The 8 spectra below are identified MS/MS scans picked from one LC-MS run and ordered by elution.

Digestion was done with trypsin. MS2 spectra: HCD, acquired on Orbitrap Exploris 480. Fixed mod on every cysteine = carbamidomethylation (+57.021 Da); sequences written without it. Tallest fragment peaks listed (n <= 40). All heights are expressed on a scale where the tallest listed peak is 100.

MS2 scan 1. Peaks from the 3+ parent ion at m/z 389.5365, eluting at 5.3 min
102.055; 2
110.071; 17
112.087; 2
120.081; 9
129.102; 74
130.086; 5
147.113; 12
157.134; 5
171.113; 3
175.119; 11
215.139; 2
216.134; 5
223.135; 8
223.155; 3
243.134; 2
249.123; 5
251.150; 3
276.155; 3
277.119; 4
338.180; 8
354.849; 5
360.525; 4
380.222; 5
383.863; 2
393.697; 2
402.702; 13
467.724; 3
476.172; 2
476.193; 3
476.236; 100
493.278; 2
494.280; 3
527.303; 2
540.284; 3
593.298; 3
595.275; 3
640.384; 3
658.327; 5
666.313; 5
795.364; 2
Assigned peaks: y1 +R at 175.119 | y3 2+ +NR at 223.135 | y5 2+ +TE at 338.180 | y6 2+ +E at 402.702 | y7 2+ +F at 476.236 | y8 2+ +K at 540.284 | y8 3+ at 360.525 | b2 +SK at 216.134 | b5 +FET at 593.298 | y5-NH3 at 658.327 | y6-H2O 2+ at 393.697 | y7-NH3 2+ at 467.724 | precursor-NH3 3+ at 383.863 | internal-FE-CO at 249.123 | internal-FE at 277.119 | E immonium at 102.055 | R-NH3 immonium at 112.087 | F immonium at 120.081
Shortlist: {"SKFETENRR": "secure, 99%"}
Elemental formula: C48H79N17O17
Source protein: DNA-directed RNA polymerase subunit beta' (rpoC, A0ABY3GSF2)

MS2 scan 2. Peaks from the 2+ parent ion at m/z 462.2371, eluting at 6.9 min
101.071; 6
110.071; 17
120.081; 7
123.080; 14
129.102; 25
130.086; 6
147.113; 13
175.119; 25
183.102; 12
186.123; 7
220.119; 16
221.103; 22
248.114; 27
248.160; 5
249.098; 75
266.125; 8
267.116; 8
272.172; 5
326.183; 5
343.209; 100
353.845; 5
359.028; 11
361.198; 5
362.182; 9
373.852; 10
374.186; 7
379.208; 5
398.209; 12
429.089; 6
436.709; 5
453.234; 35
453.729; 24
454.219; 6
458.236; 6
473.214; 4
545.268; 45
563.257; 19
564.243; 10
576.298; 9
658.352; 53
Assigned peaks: y1 +R at 175.119 | y3 +PA at 343.209 | y4 +D at 458.236 | y5 +S at 545.268 | y6 +I at 658.352 | y7 2+ +H at 398.209 | b2 +QH at 266.125 | b3 +I at 379.208 | y3-NH3 at 326.183 | b2-H2O at 248.114 | b2-NH3 at 249.098 | b3-H2O at 361.198 | b3-NH3 at 362.182 | b5-H2O at 563.257 | b5-NH3 at 564.243 | a1 at 101.071 | precursor-H2O 2+ at 453.234 | precursor-NH3 2+ at 453.729 | H immonium at 110.071
Shortlist: {"QHISDPAR": "secure, 99%"}
Elemental formula: C38H62N14O13

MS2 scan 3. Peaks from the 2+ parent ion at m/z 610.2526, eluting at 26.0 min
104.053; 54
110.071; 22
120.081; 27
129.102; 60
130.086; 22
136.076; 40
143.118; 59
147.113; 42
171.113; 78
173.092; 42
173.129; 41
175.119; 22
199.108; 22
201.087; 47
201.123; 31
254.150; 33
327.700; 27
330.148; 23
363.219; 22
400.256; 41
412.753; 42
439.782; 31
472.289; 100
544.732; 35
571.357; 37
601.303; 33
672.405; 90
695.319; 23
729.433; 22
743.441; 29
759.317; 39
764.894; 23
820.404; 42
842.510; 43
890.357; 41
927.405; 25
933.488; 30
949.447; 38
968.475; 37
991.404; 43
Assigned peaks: y1 +K at 147.113 | y6 at 759.317 | y7 +M at 890.357 | y8 +T at 991.404 | y9 2+ +P at 544.732 | b3 +MPT at 330.148 | y1-H2O at 129.102 | y1-NH3 at 130.086 | y6-CH4SO at 695.319 | y8-CH4SO at 927.405 | M immonium at 104.053 | Y immonium at 136.076
Shortlist: {"MPTMAAM(ox)CYK": "secure, 99%"}
Elemental formula: C50H82N12O15S4

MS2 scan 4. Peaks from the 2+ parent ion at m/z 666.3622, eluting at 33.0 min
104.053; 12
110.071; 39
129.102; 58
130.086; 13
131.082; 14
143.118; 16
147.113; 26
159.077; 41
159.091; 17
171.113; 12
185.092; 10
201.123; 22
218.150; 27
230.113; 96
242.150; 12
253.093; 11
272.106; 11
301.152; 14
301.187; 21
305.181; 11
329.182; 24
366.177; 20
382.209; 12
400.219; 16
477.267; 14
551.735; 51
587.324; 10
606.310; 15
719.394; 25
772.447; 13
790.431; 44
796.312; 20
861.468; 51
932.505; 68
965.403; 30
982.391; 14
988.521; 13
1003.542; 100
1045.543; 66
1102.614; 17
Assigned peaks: y1 +K at 147.113 | y2 +A at 218.150 | y3 +S at 305.181 | y5 +TA at 477.267 | y6 +E at 606.310 | y7 +L at 719.394 | y8 +A at 790.431 | y9 +A at 861.468 | y10 +A at 932.505 | y11 +A at 1003.542 | y12 +V at 1102.614 | y13 2+ +A at 587.324 | b2 +SA at 159.077 | b3 +A at 230.113 | b4 +V at 329.182 | b5 +A at 400.219 | y1-H2O at 129.102 | y1-NH3 at 130.086 | y2-NH3 at 201.123 | b5-H2O at 382.209 | a2 at 131.082 | a4 at 301.187 | internal-AV-CO at 143.118 | internal-AV at 171.113 | internal-AAV at 242.150
Shortlist: {"SAAVAAAALETASAK": "secure, 99%"}
Elemental formula: C56H98N16O21
Source protein: Broad-specificity linear acyl-CoA dehydrogenase FadE5 (C0Q91_16340, A0A126Y436)
Likely interfering peptide: DLHDDAEWMAK/2 at m/z 665.79, with b3 at 366.177 | b7 at 796.312 | y8 at 965.403 | b8 at 982.391

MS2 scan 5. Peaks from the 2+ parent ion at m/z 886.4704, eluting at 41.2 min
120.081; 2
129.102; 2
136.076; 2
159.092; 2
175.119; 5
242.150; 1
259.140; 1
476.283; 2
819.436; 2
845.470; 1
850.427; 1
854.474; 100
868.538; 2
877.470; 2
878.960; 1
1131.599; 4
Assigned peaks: y1 +R at 175.119 | y4 +SIT at 476.283 | y8 at 850.427 | y11 +PAI at 1131.599 | y2-NH3 at 259.140 | precursor-CH4SO 2+ at 854.474 | precursor-H2O 2+ at 877.470
Shortlist: {"(pyro)-QLLM(ox)RPAISASESITR": "probable, 90%"}
Elemental formula: C75H130N22O25S

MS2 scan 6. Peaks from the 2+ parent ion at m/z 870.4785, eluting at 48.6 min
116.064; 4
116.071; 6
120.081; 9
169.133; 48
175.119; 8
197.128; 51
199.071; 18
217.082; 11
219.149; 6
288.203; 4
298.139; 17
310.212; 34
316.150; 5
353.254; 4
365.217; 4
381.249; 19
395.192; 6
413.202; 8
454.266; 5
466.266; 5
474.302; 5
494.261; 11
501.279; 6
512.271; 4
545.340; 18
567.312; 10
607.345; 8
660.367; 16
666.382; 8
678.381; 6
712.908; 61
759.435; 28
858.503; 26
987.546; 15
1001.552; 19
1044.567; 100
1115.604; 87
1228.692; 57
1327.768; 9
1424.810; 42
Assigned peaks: y1 +R at 175.119 | y2 +L at 288.203 | y4 +SV at 474.302 | y5 +A at 545.340 | y6 +D at 660.367 | y7 +V at 759.435 | y8 +V at 858.503 | y9 +E at 987.546 | y10 +G at 1044.567 | y11 +A at 1115.604 | y12 +L at 1228.692 | y13 +V at 1327.768 | y14 +P at 1424.810 | y14 2+ at 712.908 | b2 +ES at 217.082 | b3 +V at 316.150 | b4 +P at 413.202 | b5 +V at 512.271 | b2-H2O at 199.071 | b3-H2O at 298.139 | b4-H2O at 395.192 | b5-H2O at 494.261 | b6-H2O at 607.345 | b7-H2O at 678.381 | internal-VP-CO at 169.133 | internal-VP at 197.128 | internal-PVL at 310.212 | internal-PVLA at 381.249 | internal-PVLAGE at 567.312
Shortlist: {"ESVPVLAGEVVDASVLR": "secure, 99%"}
Elemental formula: C76H130N20O26

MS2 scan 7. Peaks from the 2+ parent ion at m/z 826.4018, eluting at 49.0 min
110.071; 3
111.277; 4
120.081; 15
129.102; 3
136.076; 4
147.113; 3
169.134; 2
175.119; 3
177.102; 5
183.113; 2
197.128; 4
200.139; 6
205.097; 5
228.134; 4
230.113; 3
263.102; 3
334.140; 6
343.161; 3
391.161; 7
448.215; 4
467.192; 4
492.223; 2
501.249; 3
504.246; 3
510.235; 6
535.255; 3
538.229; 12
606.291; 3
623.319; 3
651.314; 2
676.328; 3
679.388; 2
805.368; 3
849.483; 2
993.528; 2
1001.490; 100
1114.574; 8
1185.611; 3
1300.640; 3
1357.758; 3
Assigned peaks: y1 +R at 175.119 | y4 +ESG at 448.215 | y6 +ID at 676.328 | y7 +E at 805.368 | y9 +PV at 1001.490 | y9 2+ at 501.249 | y10 +I at 1114.574 | y11 +A at 1185.611 | y12 +D at 1300.640 | b2 +GF at 205.097 | b4 +FD at 467.192 | b5 +A at 538.229 | b6 +I at 651.314 | a2 at 177.102 | a5 at 510.235 | a6 at 623.319 | internal-PV-CO at 169.134 | internal-PV at 197.128 | internal-FD at 263.102 | internal-FDA at 334.140 | F immonium at 120.081
Shortlist: {"GFFDAIPVEIDESGR": "secure, 99%"}
Elemental formula: C74H110N18O25

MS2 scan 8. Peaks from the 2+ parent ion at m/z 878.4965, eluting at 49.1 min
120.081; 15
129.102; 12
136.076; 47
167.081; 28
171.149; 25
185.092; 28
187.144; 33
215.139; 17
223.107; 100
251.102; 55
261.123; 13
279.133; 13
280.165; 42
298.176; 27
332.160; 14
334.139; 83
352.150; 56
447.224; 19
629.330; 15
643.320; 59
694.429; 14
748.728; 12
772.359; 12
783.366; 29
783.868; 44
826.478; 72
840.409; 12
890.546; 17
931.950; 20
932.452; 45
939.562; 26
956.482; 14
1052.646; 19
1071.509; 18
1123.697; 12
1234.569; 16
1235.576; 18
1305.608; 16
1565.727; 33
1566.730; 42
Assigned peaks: y7 at 826.478 | y8 +L at 939.562 | y9 +L at 1052.646 | b2 +TI at 215.139 | b3-H2O at 298.176 | a2 at 187.144
Shortlist: {"TITSTEALLPVLDQVR": "probable, 90%"}
Elemental formula: C77H134N20O26